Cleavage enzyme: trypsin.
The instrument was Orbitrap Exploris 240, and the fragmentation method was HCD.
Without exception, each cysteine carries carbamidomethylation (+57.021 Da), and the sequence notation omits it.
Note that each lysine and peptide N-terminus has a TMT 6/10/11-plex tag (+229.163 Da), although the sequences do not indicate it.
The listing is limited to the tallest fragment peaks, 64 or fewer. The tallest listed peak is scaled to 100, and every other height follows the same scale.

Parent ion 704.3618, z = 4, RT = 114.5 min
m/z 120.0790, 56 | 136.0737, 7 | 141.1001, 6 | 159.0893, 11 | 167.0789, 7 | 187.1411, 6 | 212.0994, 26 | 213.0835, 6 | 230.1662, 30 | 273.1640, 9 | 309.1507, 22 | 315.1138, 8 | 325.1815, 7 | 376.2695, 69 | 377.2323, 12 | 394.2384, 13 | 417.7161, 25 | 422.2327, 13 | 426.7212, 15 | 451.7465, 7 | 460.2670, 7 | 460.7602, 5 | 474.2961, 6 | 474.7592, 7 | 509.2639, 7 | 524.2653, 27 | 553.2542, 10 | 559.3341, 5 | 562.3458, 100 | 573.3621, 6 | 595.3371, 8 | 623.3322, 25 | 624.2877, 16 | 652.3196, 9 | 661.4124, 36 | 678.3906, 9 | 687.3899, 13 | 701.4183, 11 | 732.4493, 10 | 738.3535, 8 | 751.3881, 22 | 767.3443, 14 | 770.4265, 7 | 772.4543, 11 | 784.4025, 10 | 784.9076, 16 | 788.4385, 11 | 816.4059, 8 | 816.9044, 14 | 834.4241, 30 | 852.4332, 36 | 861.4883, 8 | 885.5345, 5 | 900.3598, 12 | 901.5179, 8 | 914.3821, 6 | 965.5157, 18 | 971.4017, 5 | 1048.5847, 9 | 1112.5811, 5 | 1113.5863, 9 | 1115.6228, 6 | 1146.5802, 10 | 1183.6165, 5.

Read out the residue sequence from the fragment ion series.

Precursor m/z 704.3618, charge 4+, neutral mass 2813.418 Da.

y series from the C-terminal end, starting value H2O + H+ (19.018):
y1 376.2695: +357.2517 = K(+229.16)
y2 562.3458: +186.0763 = W
y3 661.4124: +99.0666 = V
y4 732.4493: +71.0369 = A
y5 861.4883: +129.0390 = E
Step from the last y ion to MH+: 1952.94 = an unread stretch

Stepping through the b ions from the N-terminus, beginning from a proton (1.007):
b1 377.2323: +376.2250 = F with the terminal +229.16
b2 524.2653: +147.0330 = M(+15.99)
b3 623.3322: +99.0669 = V
b4 751.3881: +128.0559 = Q
b5 852.4332: +101.0451 = T
b6 965.5157: +113.0825 = L/I
b7 1112.5811: +147.0654 = F
b8 1183.6165: +71.0354 = A

From b 1183.6165, y 861.4883 and the neutral mass: 770.33 = an unread stretch

Putting the steps together: FM[+15.9949]VQTLFA<gap 770.33>EAVWK. This is not a full sequence. Leu and Ile weigh the same, so both are written L.

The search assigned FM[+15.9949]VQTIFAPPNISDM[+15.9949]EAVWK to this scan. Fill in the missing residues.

- PPNISDM[+15.9949]: calculated 770.327, observed 770.33
Peptide mass: 2813.454 Da (calculated).

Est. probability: 99%
Ions assigned:
120.0790: F immonium
159.0893: W immonium
212.0994: int(PN)
230.1662: whole tag
273.1640: y2-NH3++
309.1507: int(PPN)
325.1815: int(PNI)
376.2695: y1
377.2323: b1
422.2327: int(PPNI)
460.2670: b2-CH4SO
509.2639: int(PPNIS)
524.2653: b2
559.3341: b3-CH4SO
562.3458: y2
595.3371: a3
623.3322: b3
624.2877: int(PPNISD)
661.4124: y3
687.3899: b4-CH4SO
732.4493: y4
751.3881: b4
784.4025: y12-CH4SO++
784.9076: y12-CH4SO++ iso1
788.4385: b5-CH4SO
816.4059: y12++
816.9044: y12++ iso1
834.4241: b5-H2O
852.4332: b5
861.4883: y5
901.5179: b6-CH4SO
965.5157: b6
1048.5847: b7-CH4SO
1112.5811: b7
1146.5802: y8-CH4SO
1183.6165: b8